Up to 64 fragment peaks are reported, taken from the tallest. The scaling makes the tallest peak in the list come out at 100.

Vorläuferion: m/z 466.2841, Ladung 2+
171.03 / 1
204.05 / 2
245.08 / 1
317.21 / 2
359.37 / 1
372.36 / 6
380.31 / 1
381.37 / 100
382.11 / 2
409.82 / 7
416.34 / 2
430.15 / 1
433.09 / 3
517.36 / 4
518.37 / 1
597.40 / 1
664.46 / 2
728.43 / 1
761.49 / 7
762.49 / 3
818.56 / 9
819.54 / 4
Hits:
#1 IGPFTVIGK [almost certain]
PTMs: none | Elemental formula: C45H74N10O11 | Calculated mass: 930.5539 Da | Share of listed intensity explained: 92% | Cleavages seen: 7 of 8 | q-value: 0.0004 | Residues whose order the peaks leave open: G8-K9
Peak annotations: 381.37 = y7++ | 818.56 = y8+ | 409.82 = y8++ | 761.49 = y7+ | 372.36 = y7-H2O++ | 819.54 = y8+ isotope | 517.36 = y5+ | 762.49 = y7+ isotope | 664.46 = y6+ | 416.34 = y4+ | 317.21 = y3+ | 728.43 = b7+ | 518.37 = y5+ isotope | 597.40 = b6-H2O+

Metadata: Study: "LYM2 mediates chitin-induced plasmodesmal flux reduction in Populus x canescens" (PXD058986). The analysed material came from Populus tremula x Populus alba. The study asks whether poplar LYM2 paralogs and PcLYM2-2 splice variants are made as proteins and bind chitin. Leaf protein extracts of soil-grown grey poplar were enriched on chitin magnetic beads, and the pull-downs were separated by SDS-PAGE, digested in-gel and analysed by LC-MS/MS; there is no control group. Peptides were generated by digestion with trypsin. Analysis was carried out on LTQ Orbitrap Velos. Expect fragment mass errors of up to 0.5 m/z.